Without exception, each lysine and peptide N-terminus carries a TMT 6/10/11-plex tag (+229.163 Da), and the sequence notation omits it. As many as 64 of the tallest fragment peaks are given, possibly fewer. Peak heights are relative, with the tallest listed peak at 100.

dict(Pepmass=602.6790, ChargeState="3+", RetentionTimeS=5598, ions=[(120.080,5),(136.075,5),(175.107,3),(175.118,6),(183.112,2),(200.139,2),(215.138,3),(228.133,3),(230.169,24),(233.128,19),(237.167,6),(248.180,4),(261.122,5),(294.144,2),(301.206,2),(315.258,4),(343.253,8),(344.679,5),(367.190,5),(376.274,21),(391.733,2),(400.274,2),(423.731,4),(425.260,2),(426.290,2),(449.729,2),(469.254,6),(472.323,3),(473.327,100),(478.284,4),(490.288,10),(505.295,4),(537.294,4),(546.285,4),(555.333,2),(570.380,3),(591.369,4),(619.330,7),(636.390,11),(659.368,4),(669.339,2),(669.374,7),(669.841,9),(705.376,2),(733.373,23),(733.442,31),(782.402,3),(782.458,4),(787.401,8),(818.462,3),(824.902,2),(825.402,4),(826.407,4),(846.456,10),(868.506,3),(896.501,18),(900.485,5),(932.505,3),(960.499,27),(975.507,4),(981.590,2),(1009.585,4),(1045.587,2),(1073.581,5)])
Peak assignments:
376.274 → y1
473.327 → y2
237.167 → y2^2+
636.390 → y3
733.442 → y4
343.253 → b1
490.288 → b2
619.330 → b3
733.373 → b4
846.456 → b5
960.499 → b6
1073.581 → b7
426.290 → b2-CH4SO
555.333 → b3-CH4SO
669.374 → b4-CH4SO
782.458 → b5-CH4SO
896.501 → b6-CH4SO
1009.585 → b7-CH4SO
315.258 → a1
705.376 → a4
818.462 → a5
932.505 → a6
1045.587 → a7
200.139 → NL-CO internal
228.133 → NL internal
233.128 → PY-CO internal
261.122 → PY internal
136.075 → immonium Y
230.169 → intact tag
First choice: IM[Oxidation]ENLNLPYPK (99%)
Chemical formula: C77[13C]8H138N16[15N]2O22S; Mass error: -0.6 ppm; Protein: Persulfide dioxygenase ETHE1, mitochondrial (CG30022;CG30023, Q86PD3); Location: 249-259; Order taken from the database: none

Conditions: Species sampled: Drosophila melanogaster. Experimental condition: run type: fraction series; strain: w1118; material: thorax (skeletal muscle), male; mixed conditions: age 1 week and 8 weeks; fraction: 5. Digestion protease: trypsin. Tandem mass spectra were obtained on Orbitrap Fusion by means of HCD fragmentation.